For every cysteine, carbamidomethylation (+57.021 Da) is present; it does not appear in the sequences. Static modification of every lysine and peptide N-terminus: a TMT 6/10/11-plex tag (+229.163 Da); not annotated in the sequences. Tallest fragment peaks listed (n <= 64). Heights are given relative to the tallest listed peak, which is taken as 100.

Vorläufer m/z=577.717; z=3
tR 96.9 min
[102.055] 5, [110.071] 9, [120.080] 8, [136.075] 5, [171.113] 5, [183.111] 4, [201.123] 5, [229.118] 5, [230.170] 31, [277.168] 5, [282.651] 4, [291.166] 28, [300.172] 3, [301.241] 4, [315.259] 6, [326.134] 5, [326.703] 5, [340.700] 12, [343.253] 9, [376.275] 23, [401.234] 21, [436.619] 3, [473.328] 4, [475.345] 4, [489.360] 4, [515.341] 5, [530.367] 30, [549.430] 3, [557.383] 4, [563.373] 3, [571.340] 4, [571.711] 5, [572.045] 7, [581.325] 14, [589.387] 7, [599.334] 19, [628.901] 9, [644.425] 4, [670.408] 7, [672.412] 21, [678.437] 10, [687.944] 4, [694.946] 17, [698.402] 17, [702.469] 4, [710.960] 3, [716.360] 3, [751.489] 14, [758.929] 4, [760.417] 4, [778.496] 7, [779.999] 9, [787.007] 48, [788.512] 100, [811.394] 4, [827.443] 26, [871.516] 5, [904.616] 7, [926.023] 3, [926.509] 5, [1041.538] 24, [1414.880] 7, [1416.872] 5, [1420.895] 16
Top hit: LTLDKLNVK (0.99)
Modified residues: only the fixed ones | Molecular formula: C71[13C]12H146N15[15N]3O20 | Protein: Phosphoglycerate kinase (PGK1, A0ABI7VS88) | Taxon: Felis catus | Observed mass: 1730.129 Da | Residues whose order the peaks leave open: none
Fragment assignments:
- y1 +K, 376.275
- y2 +V, 475.345
- y3 +N, 589.387
- y4 +L, 702.469
- y5^2+ +K, 530.367
- y7^2+ +LD, 644.425
- y8^2+ +T, 694.946
- b1 +L, 343.253
- b3 +TL, 557.383
- b4 +D, 672.412
- b5^2+ +K, 515.341
- b7^2+ +LN, 628.901
- b8^2+ +V, 678.437
- b6-NH3^2+, 563.373
- a1, 315.259
- precursor-H2O^3+, 571.711
- precursor-NH3^3+, 572.045
- whole tag, 230.170

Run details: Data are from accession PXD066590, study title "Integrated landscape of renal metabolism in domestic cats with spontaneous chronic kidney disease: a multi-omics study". The sample under study is from Felis catus. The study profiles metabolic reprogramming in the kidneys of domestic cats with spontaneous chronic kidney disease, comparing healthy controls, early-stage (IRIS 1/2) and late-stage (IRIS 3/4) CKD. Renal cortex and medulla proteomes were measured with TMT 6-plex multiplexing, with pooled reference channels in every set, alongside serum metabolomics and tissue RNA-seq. Experimental condition: material: kidney medulla. The proteins were cleaved with trypsin. Mass spectrometer: Orbitrap Fusion Lumos.